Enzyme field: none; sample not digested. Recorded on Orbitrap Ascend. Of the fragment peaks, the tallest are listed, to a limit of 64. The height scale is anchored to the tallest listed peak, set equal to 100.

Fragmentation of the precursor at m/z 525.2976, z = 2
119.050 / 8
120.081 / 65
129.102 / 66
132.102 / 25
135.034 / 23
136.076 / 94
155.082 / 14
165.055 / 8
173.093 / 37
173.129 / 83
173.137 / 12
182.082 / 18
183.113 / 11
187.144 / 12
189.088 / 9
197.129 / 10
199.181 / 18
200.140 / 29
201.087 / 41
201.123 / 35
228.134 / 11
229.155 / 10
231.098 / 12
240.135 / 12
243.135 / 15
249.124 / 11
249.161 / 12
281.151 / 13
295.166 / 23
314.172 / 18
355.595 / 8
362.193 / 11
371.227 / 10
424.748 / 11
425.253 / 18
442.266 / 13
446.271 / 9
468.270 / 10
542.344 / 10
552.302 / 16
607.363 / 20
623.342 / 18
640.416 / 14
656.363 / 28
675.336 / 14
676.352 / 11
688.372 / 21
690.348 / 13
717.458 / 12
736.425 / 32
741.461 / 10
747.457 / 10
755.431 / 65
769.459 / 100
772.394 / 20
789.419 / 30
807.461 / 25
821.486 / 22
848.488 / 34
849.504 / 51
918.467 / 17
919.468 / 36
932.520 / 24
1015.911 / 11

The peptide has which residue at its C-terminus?
Y (tyrosine).

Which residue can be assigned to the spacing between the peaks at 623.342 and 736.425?
Gap 113.083: leucine or isoleucine (L/I), residue mass 113.084.

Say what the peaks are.
y1 = 182.082, y2 = 295.166, y4 = 552.302, y5 = 623.342, y6 = 736.425, y7 = 849.504, y7(2+) = 425.253, b2 = 201.087, b3 = 314.172, b7 = 755.431, a2 = 173.093, int(KEL) = 371.227, int(LAKE) = 442.266, immonium Y = 136.076

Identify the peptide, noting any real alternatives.
* AELLAKELY | very high

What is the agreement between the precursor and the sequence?
The calculated m/z equals 525.2975; accordingly, the error equals +0.2 ppm.

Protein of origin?
Protein associated with UVRAG as autophagy enhancer (RUBCNL, Q9H714), residues 339 to 347.

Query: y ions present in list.
y1, y2, y4, y5, y6 and y7.

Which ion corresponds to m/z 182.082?
m/z 182.082 = y1; the last residue (Y), charge 1+.